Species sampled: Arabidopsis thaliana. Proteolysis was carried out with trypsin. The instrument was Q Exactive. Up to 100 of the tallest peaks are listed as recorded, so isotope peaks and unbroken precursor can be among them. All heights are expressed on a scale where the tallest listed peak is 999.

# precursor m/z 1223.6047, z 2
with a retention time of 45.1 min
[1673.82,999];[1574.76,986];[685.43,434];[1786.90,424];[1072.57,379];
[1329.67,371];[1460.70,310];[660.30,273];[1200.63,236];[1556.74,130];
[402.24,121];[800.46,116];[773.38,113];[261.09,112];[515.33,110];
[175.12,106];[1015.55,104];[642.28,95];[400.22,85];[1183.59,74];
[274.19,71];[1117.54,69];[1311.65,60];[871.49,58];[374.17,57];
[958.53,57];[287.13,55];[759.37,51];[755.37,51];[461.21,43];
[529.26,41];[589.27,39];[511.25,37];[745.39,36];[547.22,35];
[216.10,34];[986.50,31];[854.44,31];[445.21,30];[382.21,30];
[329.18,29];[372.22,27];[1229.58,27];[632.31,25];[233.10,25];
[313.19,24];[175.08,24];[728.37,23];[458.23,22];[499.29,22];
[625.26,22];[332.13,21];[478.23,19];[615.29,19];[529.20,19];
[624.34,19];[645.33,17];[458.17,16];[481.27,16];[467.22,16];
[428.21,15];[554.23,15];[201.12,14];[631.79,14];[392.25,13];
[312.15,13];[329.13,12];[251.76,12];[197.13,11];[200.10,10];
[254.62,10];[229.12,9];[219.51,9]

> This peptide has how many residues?
23 residues.

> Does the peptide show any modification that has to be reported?
No.

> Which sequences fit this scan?
* MELSQAIVNMEQGGSADGLLQVR	0.99

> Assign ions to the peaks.
175.12 y1 +R | 274.19 y2 +V | 402.24 y3 +Q | 515.33 y4 +L | 685.43 y6 +GL | 800.46 y7 +D | 871.49 y8 +A | 958.53 y9 +S | 1015.55 y10 +G | 1072.57 y11 +G | 1200.63 y12 +Q | 1329.67 y13 +E | 1460.70 y14 +M | 1574.76 y15 +N | 1673.82 y16 +V | 1786.90 y17 +I | 261.09 b2 +ME | 374.17 b3 +L | 461.21 b4 +S | 589.27 b5 +Q | 660.30 b6 +A | 773.38 b7 +I | 986.50 b9 +VN | 1117.54 b10 +M | 1183.59 y12-NH3 | 1311.65 y13-H2O | 1556.74 y15-H2O | 755.37 b7-H2O | 854.44 b8-H2O | 233.10 a2 | 745.39 a7 | 200.10 internal QA | 201.12 internal LS | 216.10 internal SQ | 287.13 internal SQA | 313.19 internal QAI | 329.18 internal LSQ | 400.22 internal LSQA

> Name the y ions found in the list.
y1, y2, y3, y4, y6, y7, y8, y9, y10, y11, y12, y13, y14, y15, y16 and y17.

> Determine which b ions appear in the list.
b2, b3, b4, b5, b6, b7, b9 and b10.